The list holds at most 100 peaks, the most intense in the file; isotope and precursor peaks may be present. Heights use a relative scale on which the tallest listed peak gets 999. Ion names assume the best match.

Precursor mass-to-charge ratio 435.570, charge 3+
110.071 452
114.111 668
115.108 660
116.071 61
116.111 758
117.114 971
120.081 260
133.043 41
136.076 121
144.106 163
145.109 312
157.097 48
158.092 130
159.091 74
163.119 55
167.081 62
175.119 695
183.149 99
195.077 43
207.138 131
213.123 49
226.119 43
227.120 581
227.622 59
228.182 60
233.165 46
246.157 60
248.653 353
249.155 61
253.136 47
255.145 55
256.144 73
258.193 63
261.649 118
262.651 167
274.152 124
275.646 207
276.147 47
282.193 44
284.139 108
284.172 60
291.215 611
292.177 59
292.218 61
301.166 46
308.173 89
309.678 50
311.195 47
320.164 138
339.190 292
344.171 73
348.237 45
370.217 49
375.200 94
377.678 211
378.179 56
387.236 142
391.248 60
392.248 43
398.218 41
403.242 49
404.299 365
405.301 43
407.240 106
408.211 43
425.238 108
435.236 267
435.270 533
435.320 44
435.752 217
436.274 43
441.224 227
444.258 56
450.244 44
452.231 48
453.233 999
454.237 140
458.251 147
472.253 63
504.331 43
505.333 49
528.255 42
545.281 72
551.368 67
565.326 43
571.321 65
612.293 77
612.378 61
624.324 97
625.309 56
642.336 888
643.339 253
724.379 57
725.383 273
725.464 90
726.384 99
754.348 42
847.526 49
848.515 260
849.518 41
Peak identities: 110.071 -> immonium H, 114.111 -> tag reporter, 115.108 -> tag reporter, 116.111 -> tag reporter, 117.114 -> tag reporter, 145.109 -> cleaved tag, 158.092 -> y1-NH3, 159.091 -> immonium W, 175.119 -> y1, 227.120 -> b3++, 227.622 -> b3++ 13C, 256.144 -> int(PW-CO), 275.646 -> b4++, 276.147 -> b4++ 13C, 284.139 -> int(PW), 311.195 -> a2, 339.190 -> b2, 344.171 -> y2-NH3, 425.238 -> a3, 441.224 -> y3-NH3, 453.233 -> b3, 454.237 -> b3 13C, 458.251 -> y3, 528.255 -> y4-NH3, 545.281 -> y4, 624.324 -> y5-H2O, 625.309 -> y5-NH3, 642.336 -> y5, 643.339 -> y5 13C
Rank 1: (+144.10)-GHNPLPSPWR
Assignment confidence: almost certain
Competing matches: -
Modified residues: an iTRAQ 4-plex tag on the N-terminus | Formula: C57[13C]3H89N18[15N]O14 | Calculated monoisotopic mass: 1303.6907 Da | Cleavages seen: 7 of 9 | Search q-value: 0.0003 | Measured neutral mass: 1303.688 Da

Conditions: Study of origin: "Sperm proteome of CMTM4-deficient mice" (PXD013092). In terms of species, the sample is from Mus musculus. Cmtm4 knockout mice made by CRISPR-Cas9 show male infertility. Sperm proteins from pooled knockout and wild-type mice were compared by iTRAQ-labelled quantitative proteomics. Recorded for this sample: material: sperm; itraq mix: Cmtm4 knockout and wild type. The sample was digested using trypsin. MS instrument: Q Exactive.